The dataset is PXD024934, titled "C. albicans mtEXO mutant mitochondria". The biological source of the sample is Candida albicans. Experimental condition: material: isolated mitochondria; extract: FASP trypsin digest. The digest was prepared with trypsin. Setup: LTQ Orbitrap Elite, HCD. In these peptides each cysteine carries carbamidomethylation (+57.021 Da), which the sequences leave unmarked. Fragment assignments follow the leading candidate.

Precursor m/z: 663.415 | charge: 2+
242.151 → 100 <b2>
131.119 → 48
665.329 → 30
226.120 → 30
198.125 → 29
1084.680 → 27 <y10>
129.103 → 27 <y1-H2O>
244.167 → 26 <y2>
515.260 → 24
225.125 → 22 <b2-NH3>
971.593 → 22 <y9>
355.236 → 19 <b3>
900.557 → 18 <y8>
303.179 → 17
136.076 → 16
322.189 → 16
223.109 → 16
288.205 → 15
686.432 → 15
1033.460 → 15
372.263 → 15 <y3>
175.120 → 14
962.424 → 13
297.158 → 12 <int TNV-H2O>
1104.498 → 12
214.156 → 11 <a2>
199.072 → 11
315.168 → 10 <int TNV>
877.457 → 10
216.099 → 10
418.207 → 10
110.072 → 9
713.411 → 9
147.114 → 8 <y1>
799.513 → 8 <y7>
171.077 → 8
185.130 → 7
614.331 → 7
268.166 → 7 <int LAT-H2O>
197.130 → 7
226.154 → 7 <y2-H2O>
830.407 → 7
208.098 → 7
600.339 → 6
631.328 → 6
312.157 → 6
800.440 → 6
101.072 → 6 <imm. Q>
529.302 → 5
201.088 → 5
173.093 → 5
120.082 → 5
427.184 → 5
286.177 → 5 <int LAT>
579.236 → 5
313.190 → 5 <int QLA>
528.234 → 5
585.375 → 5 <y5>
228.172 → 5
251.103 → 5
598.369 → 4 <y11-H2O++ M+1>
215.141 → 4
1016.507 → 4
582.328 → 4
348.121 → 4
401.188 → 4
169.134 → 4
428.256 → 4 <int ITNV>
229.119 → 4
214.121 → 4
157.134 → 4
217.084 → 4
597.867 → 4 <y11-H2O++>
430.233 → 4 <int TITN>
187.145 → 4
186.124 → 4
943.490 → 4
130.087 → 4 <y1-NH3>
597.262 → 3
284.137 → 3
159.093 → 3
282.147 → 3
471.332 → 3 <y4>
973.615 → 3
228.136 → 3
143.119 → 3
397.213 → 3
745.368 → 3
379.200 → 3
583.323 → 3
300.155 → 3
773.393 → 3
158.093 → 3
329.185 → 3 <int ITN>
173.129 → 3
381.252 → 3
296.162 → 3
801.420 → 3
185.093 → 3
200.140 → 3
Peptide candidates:
1. LQLATITNVKPK (near certain)
Mods: none
Chemical formula: C60H108N16O17
Backbone bonds with an ion: 9 of 11
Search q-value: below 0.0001
Organism: Candida albicans